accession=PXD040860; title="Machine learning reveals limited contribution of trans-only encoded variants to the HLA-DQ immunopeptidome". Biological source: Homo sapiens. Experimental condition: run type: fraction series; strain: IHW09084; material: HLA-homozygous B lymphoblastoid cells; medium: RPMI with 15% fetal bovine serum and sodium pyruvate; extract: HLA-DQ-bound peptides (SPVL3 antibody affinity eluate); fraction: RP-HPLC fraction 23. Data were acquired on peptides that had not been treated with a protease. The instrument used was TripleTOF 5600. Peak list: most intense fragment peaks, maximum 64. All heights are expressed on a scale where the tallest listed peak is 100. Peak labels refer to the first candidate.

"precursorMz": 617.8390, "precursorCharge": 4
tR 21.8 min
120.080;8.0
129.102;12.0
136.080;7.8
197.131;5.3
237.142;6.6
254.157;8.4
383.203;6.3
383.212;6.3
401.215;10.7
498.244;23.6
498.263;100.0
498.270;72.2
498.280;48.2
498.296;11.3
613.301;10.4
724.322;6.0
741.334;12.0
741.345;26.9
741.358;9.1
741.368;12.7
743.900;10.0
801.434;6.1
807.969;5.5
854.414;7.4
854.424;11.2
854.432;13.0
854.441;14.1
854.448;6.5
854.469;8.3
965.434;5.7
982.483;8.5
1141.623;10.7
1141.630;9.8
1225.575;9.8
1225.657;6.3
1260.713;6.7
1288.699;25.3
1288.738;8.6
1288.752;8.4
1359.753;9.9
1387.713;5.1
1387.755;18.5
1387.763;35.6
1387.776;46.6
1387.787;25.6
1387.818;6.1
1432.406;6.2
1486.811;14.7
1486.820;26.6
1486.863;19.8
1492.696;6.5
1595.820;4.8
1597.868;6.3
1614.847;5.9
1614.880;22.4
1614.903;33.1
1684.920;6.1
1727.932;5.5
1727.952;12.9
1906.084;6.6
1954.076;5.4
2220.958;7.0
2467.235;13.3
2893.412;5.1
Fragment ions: y3 at 401.215; y4 at 498.270; y5 at 613.301; y6 at 741.358; y7 at 854.441; y8 at 982.483; b2^2 at 129.102; b9 at 1141.630; b10 at 1288.699; b11 at 1387.776; b12 at 1486.863; b13 at 1614.903; b13^2 at 807.969; b14 at 1727.952; y3-H2O at 383.203; y6-NH3 at 724.322; b13-NH3 at 1597.868; b16-NH3 at 1954.076; a10 at 1260.713; Imm-F at 120.080
Assignment: KKEIHLYQTFVVQLQDPREP (0.99)
Modifications: none | Share of listed intensity explained: 35%